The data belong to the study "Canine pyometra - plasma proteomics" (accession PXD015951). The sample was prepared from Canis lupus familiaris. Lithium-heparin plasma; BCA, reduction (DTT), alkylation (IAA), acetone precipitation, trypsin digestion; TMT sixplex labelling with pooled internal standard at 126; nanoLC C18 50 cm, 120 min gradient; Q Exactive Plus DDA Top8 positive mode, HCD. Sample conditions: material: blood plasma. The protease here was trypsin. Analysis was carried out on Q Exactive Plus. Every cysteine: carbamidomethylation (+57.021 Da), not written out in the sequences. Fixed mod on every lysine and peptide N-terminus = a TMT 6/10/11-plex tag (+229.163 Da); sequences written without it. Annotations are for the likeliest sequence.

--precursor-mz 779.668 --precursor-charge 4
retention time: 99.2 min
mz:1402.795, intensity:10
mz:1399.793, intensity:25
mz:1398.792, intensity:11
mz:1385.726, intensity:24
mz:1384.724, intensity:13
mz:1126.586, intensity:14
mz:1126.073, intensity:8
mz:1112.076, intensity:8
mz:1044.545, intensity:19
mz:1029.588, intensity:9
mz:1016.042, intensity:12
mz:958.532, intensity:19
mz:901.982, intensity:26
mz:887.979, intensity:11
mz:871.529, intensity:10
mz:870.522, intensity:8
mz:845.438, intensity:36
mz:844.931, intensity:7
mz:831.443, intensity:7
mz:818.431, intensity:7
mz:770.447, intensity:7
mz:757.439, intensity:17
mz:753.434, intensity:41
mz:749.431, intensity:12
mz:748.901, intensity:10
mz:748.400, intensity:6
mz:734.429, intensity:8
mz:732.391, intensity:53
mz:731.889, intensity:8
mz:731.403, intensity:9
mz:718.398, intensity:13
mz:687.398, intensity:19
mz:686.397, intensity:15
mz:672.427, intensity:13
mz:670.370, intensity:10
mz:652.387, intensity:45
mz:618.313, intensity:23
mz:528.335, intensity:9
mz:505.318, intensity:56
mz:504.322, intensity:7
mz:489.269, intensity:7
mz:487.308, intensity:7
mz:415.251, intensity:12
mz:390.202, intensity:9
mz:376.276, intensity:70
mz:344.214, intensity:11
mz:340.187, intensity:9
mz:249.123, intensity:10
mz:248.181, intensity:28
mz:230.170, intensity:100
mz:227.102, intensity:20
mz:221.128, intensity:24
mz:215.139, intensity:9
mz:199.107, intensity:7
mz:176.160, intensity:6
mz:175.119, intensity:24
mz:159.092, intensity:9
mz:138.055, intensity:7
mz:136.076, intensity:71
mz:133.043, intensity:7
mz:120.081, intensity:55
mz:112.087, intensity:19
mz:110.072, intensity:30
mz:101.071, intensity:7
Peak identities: 376.276: y1, 505.318: y2, 652.387: y3, 753.434: y4, 1029.588: y6, 390.202: b1, 489.269: b2, 618.313: b3, 731.403: b4, 818.431: b5, 732.391: b8++, 845.438: b10++, 901.982: b11++, 958.532: b12++, 487.308: y2-H2O, 199.107: internal PE-CO, 215.139: internal LT, 221.128: internal TF-CO, 227.102: internal PE, 249.123: internal TF, 340.187: internal PEI, 101.071: Imm-Q, 120.081: Imm-F, 133.043: Imm-C(cam), 136.076: Imm-Y, 230.170: intact tag
Possible identities:
* CVEISCQKPEIINGYLTFEK 0.90
Elemental formula: C131[13C]12H230N29[15N]3O40S2
Matched intensity: 60%
From protein: Complement factor H (CFH, A0A8C0S2A6)
Residues: 205-224
Species: Canis lupus
Residues whose order the peaks leave open: C6-K8, P9-E10, N13-G14, Y15-L16